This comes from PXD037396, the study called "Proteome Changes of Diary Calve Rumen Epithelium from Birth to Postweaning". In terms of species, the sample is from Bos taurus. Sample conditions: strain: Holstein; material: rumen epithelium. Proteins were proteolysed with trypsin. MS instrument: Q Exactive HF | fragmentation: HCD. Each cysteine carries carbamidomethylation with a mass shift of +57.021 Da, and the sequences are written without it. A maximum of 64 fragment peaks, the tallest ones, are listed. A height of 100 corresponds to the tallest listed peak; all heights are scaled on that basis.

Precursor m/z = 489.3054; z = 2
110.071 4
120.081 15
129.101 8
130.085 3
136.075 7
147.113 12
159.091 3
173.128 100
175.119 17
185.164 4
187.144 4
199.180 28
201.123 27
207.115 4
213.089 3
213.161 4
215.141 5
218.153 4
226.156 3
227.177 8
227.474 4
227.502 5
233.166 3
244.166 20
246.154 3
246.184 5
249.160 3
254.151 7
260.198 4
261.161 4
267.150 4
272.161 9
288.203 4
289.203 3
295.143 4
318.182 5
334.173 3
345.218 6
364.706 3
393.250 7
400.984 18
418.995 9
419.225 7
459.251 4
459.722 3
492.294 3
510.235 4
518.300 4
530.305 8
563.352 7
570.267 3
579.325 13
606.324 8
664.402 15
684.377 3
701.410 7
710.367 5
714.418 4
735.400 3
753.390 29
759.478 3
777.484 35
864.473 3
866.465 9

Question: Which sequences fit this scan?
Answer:
1. TVLTGLFVK | secure

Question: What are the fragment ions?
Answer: {"y1": 147.11, "y2": 246.18, "y3": 393.25, "y5": 563.35, "y6": 664.40, "y7": 777.48, "b2": 201.12, "y1-H2O": 129.10, "y1-NH3": 130.09, "y7-H2O": 759.48, "b7-H2O": 714.42, "a2": 173.13, "int(VL-CO)": 185.16, "int(LT-CO)": 187.14, "int(VL)": 213.16, "int(LT)": 215.14, "int(LF-CO)": 233.17, "int(LTG-H2O)": 254.15, "int(LF)": 261.16, "int(LTG)": 272.16, "int(GLF)": 318.18, "int(TGLF)": 419.23, "immonium F": 120.08}

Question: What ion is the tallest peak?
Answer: The ion a2 gives the peak at m/z 173.128; it corresponds to the first 2 residues (TV), charge 1+, minus CO.

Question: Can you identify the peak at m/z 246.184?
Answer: For m/z 246.184, the assignment is y2: the last 2 residues (VK), charge 1+.

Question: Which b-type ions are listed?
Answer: b2.